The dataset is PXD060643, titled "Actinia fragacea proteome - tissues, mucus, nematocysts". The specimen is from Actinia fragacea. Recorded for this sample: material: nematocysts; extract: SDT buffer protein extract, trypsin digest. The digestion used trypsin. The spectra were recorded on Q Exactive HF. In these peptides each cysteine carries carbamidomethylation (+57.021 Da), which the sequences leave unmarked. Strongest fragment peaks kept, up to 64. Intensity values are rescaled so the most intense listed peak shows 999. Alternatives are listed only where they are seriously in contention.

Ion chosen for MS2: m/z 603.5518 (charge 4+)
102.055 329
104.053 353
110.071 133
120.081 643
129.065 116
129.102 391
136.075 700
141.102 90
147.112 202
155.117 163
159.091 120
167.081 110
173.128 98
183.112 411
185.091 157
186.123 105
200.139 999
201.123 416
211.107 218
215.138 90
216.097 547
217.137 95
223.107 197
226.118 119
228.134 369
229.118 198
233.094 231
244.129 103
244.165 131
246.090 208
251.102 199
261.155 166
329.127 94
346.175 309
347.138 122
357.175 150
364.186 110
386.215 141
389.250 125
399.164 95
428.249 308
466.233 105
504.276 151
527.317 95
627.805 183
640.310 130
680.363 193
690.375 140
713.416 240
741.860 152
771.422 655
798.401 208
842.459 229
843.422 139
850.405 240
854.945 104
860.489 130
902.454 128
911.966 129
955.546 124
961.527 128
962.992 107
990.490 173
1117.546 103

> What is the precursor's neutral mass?
It comes to 2410.178 Da, via (m/z − 1.00728) × 4.

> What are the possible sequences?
{"NLEMTNLLLDHGASPDSVDKNK": "confident, 99%"}

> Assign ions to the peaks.
y1 147.112, y2 261.155, y3 389.250, y4 504.276, y6 690.375, y8 902.454, y11 1117.546, y12^2+ 627.805, y14^2+ 741.860, y15^2+ 798.401, y16^2+ 854.945, y17^2+ 911.966, b2 228.134, b3 357.175, y1-H2O 129.102, y2-NH3 244.129, b2-NH3 211.107, a2 200.139, GAS internal 216.097, MTN-H2O internal 329.127, MTN internal 347.138, E immonium 102.055, M immonium 104.053, H immonium 110.071
Probably mixed in: YSLAPVADELK/2 at m/z 603.32, with b2 251.102, b3 364.186, y7 771.422, y8 842.459, y9 955.546